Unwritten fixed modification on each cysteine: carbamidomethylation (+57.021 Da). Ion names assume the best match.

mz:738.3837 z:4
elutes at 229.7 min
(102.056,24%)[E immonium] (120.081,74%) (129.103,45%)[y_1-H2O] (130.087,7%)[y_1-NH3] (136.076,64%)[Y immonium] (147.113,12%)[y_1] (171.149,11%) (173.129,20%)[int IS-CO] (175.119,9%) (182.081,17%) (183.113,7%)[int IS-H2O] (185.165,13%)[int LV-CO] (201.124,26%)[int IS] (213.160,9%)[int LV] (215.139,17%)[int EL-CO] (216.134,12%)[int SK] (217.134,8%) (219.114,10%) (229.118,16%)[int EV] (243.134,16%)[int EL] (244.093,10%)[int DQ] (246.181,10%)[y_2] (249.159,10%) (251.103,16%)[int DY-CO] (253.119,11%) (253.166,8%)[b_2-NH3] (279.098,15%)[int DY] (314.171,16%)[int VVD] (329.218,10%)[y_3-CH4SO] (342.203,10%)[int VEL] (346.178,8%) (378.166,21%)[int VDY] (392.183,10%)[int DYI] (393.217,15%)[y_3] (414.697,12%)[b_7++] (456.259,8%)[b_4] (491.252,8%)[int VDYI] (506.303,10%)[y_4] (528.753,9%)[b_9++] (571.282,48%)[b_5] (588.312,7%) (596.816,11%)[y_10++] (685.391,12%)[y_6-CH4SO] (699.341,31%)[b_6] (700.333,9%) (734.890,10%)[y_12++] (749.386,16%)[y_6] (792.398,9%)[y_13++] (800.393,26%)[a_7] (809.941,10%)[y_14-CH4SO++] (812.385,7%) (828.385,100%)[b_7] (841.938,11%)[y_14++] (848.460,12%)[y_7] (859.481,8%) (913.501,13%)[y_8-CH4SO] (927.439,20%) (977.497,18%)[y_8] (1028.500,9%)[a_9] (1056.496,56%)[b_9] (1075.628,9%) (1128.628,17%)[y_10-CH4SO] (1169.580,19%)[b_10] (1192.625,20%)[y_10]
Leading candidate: LRGEDQEVELVVDYISKEVNEIM[Oxidation]VK (0.99)
Theoretical neutral mass: 2949.5005 Da | Mass error: +1.8 ppm | Matched intensity: 81% | Species: Homo sapiens | Order not shown by the fragments: L1-E4, V8-E9, Y14-I15, S16-K17, N20-E21

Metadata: The sample material stems from Homo sapiens. The sample: material: primary fibroblasts; treatment: untreated control; extract: cytoplasmic fraction; method: LC-MS/MS data-dependent, Q Exactive, label-free. For digestion, trypsin was used. The experiment used HCD for fragmentation.